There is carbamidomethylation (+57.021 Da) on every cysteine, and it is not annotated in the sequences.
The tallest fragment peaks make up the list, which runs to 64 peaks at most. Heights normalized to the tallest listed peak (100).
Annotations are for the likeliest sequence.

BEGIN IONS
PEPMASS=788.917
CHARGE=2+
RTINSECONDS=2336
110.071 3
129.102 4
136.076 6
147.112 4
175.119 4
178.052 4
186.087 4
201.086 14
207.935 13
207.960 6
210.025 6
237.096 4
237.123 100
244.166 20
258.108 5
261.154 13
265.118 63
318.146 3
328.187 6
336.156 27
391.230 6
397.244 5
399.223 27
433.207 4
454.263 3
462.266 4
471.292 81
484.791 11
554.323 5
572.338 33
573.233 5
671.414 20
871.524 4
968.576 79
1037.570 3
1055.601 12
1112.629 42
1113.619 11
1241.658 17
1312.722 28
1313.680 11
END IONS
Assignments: {"y1-H2O": 129.102, "immonium Y": 136.076, "y1": 147.112, "int AE": 201.086, "a2": 237.123, "int AEG": 258.108, "y2": 261.154, "b2": 265.118, "b3-H2O": 318.146, "b3": 336.156, "int PSIV": 397.244, "y4-NH3": 454.263, "y4": 471.292, "y9(2+)": 484.791, "y5-H2O": 554.323, "y5": 572.338, "y6": 671.414, "y8": 871.524, "y9": 968.576, "y10": 1055.601, "y11": 1112.629, "y12": 1241.658, "y13": 1312.722}
First choice: TYAEGSPSIVTPLNK [near certain]
Mods: none
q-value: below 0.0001
Protein match: Fumarate hydratase class II (fumC, A0A9R0P5K4)
Protein positions: 396-410
Organism: Amycolatopsis mediterranei
Residues whose order the peaks leave open: T1-Y2, S8-I9, P12-L13

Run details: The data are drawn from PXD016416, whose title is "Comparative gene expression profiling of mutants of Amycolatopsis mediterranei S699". The biological material was derived from Amycolatopsis mediterranei S699. Sample details: material: cells. The protein sample was treated with trypsin for digestion. Acquisition was done on Q Exactive.